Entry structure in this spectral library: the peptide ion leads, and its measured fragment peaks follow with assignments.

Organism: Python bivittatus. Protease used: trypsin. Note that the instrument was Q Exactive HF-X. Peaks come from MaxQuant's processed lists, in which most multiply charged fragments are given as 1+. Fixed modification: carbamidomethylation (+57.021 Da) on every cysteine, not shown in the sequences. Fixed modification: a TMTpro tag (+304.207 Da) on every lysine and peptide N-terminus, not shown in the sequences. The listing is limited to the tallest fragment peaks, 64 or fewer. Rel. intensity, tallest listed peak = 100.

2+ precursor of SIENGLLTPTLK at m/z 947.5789
110.072   16, 120.081   4, 136.076   5
138.055   4, 175.119   7, 179.170   4
199.108   3 int TP, 230.170   24, 232.177   4
233.180   11, 305.215   21 tag ion, 323.225   21
348.257   2, 364.252   4 a(1), 374.236   3
388.288   6, 392.246   26 b(1), 406.262   3
417.296   7, 433.274   2, 451.320   66 y(1)
477.336   5 a(2), 487.320   3 b(2)-H2O, 505.331   13 b(2)
550.388   4, 564.403   15 y(2), 606.380   7 a(3)
634.373   18 b(3), 661.456   6, 665.452   6 y(3)
697.232   4, 715.242   3, 720.493   2
744.495   6 y(4)-H2O, 748.417   16 b(4), 762.505   100 y(4)
805.437   24 b(5), 863.552   40 y(5), 890.526   16 a(6)
918.522   20 b(6), 919.524   25, 939.075   8 parent-NH3²⁺
976.639   6 y(6), 977.638   7 y(6) M+1, 996.482   3
1003.609   5 a(7), 1031.605   52 b(7), 1088.632   5
1105.659   3, 1114.644   11 b(8)-H2O, 1116.639   3
1132.654   47 b(8), 1146.738   8 y(8), 1261.788   4
1331.757   5, 1390.824   3, 1665.991   2
1717.003   2, 1718.992   4, 1721.011   8
1734.016   26, 1739.033   43, 1742.024   3
1878.129   17
ID confidence: 99%